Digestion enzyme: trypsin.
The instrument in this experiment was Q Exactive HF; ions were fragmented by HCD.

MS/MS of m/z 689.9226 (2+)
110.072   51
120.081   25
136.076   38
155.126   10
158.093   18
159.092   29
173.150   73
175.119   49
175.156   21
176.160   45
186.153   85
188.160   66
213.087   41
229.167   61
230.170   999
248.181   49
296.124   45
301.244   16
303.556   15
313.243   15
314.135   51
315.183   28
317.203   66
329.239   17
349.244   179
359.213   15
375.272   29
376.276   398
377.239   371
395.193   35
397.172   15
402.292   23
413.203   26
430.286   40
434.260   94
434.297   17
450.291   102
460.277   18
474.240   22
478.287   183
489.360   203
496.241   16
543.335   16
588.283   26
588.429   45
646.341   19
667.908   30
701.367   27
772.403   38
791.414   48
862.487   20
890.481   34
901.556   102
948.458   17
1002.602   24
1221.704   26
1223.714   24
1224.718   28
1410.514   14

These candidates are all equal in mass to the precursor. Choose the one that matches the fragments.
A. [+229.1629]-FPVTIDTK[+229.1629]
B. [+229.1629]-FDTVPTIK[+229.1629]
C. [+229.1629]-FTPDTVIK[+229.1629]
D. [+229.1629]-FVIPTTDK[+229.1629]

C, namely [+229.1629]-FTPDTVIK[+229.1629]. b and y ion matches: 3 for A, 5 for B, 9 for C and 3 for D.

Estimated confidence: 0.95
Fragment ions: 120.081 -> immonium F | 213.087 -> int PD | 230.170 -> tag ion | 296.124 -> int TPD-H2O | 314.135 -> int TPD | 349.244 -> a1 | 376.276 -> y1 | 377.239 -> b1 | 413.203 -> int PDTV | 450.291 -> a2 | 460.277 -> b2-H2O | 478.287 -> b2 | 489.360 -> y2 | 588.429 -> y3 | 791.414 -> b5 | 862.487 -> a6 | 890.481 -> b6 | 901.556 -> y6 | 1002.602 -> y7